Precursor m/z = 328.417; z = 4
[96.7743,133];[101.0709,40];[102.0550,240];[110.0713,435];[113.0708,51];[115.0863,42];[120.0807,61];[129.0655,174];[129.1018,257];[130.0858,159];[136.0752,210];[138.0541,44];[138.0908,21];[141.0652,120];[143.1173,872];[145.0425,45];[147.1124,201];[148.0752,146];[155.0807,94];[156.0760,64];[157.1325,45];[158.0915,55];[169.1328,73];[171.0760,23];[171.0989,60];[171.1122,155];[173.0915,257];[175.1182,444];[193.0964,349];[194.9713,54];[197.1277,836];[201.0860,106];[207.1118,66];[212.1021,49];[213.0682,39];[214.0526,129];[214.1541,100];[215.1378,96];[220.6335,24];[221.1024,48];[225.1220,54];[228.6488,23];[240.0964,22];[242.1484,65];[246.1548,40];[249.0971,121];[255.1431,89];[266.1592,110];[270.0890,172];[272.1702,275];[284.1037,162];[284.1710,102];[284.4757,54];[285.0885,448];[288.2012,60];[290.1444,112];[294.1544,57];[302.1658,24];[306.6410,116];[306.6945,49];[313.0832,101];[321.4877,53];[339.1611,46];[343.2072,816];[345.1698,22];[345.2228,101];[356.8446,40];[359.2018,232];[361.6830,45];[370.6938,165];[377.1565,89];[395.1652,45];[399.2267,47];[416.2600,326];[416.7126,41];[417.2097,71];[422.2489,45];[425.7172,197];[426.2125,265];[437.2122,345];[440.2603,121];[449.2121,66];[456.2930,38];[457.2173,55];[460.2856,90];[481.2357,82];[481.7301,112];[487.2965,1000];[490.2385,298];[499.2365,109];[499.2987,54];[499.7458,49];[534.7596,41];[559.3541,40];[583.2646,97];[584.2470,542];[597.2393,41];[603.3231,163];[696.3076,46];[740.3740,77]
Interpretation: ELAEQHYGVHK
Certainty: 0.99
Modifications: none; Formula: C58H87N17O18; Monoisotopic mass: 1309.6415 Da; Intensity explained: 21%; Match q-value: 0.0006; Observed mass: 1309.639 Da; Stretches of unproven order: E1-L2, A3-Q5, G8-V9
Matched peaks:
147.11 → y(1)+
284.17 → y(2)+
440.26 → y(4)+
220.63 → y(4)++
603.32 → y(5)+
302.17 → y(5)++
370.69 → y(6)++
534.76 → y(9)++
356.84 → y(9)+++
129.10 → y(1)-H2O+
130.09 → y(1)-NH3+
266.16 → y(2)-H2O+
422.25 → y(4)-H2O+
426.21 → y(7)-NH3++
490.24 → y(8)-H2O++
225.12 → b(2)-H2O+
102.06 → a(1)+
215.14 → a(2)+
101.07 → Q immonium
110.07 → H immonium
136.08 → Y immonium

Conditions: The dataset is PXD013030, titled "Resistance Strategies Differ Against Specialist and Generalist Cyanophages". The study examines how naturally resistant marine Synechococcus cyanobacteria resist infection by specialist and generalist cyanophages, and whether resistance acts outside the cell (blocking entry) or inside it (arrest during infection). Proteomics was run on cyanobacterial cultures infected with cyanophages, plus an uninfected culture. Experimental condition: organism: Synechococcus; treatment: cyanophage infection. The digestion used trypsin. Spectra from Q Exactive, fragmentation method HCD.